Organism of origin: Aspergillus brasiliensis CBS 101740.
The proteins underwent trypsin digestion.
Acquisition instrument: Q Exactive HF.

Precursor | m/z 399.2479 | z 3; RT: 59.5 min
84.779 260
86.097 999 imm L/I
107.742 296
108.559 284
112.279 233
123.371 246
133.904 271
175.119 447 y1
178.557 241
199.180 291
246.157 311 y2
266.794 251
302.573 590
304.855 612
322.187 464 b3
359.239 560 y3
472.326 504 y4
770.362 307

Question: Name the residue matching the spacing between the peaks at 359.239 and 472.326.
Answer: The residue mass of leucine or isoleucine (L/I) is 113.084, which matches the gap of 113.087.

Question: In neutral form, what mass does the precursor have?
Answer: Mass (neutral) 1194.722 Da, computed as (m/z − 1.00728) × 3.

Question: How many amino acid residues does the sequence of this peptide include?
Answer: Length: 11 residues.

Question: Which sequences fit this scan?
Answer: AIHVFGVLLAR
Confidence in the match: near certain, 99%

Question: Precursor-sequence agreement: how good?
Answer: Expected m/z 399.2485; deviation -1.5 ppm.

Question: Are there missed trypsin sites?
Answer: There are none.